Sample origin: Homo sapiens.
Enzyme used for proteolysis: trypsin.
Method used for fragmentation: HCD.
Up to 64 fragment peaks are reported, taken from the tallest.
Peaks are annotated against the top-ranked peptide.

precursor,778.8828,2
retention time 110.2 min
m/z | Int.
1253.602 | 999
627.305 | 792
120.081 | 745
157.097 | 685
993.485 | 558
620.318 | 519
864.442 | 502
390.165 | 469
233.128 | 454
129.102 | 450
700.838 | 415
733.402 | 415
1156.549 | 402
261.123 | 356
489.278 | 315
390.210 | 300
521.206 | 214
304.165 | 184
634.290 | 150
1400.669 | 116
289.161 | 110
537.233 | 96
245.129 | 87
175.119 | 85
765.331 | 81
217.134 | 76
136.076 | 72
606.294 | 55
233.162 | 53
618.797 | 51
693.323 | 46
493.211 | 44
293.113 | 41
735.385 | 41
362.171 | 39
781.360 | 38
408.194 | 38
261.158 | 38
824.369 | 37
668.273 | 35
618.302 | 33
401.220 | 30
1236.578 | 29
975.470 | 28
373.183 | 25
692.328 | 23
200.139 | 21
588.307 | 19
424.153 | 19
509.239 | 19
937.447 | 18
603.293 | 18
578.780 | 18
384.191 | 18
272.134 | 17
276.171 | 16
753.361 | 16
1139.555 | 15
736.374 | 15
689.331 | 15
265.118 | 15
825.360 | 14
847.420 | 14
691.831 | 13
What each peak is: 175.12 -> y(1), 289.16 -> y(2), 390.21 -> y(3), 489.28 -> y(4), 620.32 -> y(5), 733.40 -> y(6), 864.44 -> y(7), 993.49 -> y(8), 1156.55 -> y(9), 578.78 -> y(9)^2, 1253.60 -> y(10), 627.31 -> y(10)^2, 1400.67 -> y(11), 700.84 -> y(11)^2, 157.10 -> b(1), 304.17 -> b(2), 401.22 -> b(3), 693.32 -> b(5), 824.37 -> b(6), 937.45 -> b(7), 272.13 -> y(2)-NH3, 373.18 -> y(3)-NH3, 603.29 -> y(5)-NH3, 847.42 -> y(7)-NH3, 975.47 -> y(8)-H2O, 1236.58 -> y(10)-NH3, 618.30 -> y(10)-H2O^2, 618.80 -> y(10)-NH3^2, 691.83 -> y(11)-H2O^2, 692.33 -> y(11)-NH3^2, 129.10 -> a(1), 276.17 -> a(2), 217.13 -> int. FP-CO, 233.13 -> int. PY-CO, 245.13 -> int. FP, 261.12 -> int. PY, 265.12 -> int. YE-CO, 293.11 -> int. YE, 390.17 -> int. PYE, 408.19 -> int. FPY, 424.15 -> int. YEM, 521.21 -> int. PYEM, 537.23 -> int. FPYE, 634.29 -> int. PYEML, 765.33 -> int. PYEMLM, 120.08 -> imm F, 136.08 -> imm Y
First choice: [Carbamyl]-IFPYEMLMVTNR
Probability correct: 0.99
Elemental formula: C70H109N17O19S2
Calculated monoisotopic mass: 1555.7527 Da
Mass error: -1.1 ppm
Matched intensity: 95%
Backbone bonds with an ion: 11 of 11
Source protein: Actin-binding LIM protein 1 (ABLIM1, O14639)
Protein positions: 715-726
Species: Homo sapiens
Observed mass: 1555.751 Da
Residues whose order the peaks leave open: none